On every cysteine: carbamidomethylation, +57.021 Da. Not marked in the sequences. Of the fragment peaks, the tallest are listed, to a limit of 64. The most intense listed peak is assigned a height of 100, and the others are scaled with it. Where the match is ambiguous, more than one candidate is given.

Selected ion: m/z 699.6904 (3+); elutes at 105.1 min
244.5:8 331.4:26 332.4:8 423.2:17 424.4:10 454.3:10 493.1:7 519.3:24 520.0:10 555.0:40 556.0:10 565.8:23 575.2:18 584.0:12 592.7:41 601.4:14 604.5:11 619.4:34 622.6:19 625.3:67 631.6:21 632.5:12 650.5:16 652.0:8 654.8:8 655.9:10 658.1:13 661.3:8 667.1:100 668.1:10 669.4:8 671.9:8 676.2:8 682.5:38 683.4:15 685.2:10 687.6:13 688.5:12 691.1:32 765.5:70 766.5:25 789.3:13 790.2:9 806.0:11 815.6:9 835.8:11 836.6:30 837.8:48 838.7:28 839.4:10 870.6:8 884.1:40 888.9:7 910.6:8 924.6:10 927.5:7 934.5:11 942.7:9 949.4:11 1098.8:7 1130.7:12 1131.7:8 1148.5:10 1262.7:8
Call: (pyro)-QIPTPEDAVTILAGS(ph)PLSPK - very likely
Modified residues: cyclisation to pyroglutamate on the N-terminus and phosphorylation on S15 | Precursor error: +2.4 ppm | Protein's organism: Mus musculus
Fragment ions:
244.5 8 y2
331.4 26 y3
332.4 8 ?
423.2 17 b4
424.4 10 ?
454.3 10 ?
493.1 7 ?
519.3 24 ?
520.0 10 ?
555.0 40 ?
556.0 10 ?
565.8 23 ?
575.2 18 b11 2+
584.0 12 ?
592.7 41 ?
601.4 14 ?
604.5 11 ?
619.4 34 ?
622.6 19 b12-H2O 2+
625.3 67 ?
631.6 21 b12 2+ or b6-H2O
632.5 12 ?
650.5 16 ?
652.0 8 ?
654.8 8 ?
655.9 10 ?
658.1 13 b13-H2O 2+
661.3 8 ?
667.1 100 ?
668.1 10 ?
669.4 8 ?
671.9 8 ?
676.2 8 y14-H3PO4 2+
682.5 38 ?
683.4 15 ?
685.2 10 ?
687.6 13 ?
688.5 12 ?
691.1 32 ?
765.5 70 y7
766.5 25 y7 isotope
789.3 13 y16-H3PO4 2+ or y15 2+
790.2 9 ?
806.0 11 ?
815.6 9 ?
835.8 11 ?
836.6 30 y8
837.8 48 y16 2+
838.7 28 ?
839.4 10 ?
870.6 8 ?
884.1 40 b17 2+
888.9 7 y17 2+
910.6 8 ?
924.6 10 ?
927.5 7 ?
934.5 11 b9
942.7 9 ?
949.4 11 y9
1098.8 7 ?
1130.7 12 ?
1131.7 8 ?
1148.5 10 ?
1262.7 8 y12

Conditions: The sample is from Mus musculus. Conditions of this sample: material: heart; extract: phosphopeptide enrichment (Fe-IMAC); method: LTQ Orbitrap Velos, CID ion trap MS/MS. enzyme=trypsin. Peptide fragmentation: CID. Expect fragment mass errors of up to 0.5 m/z.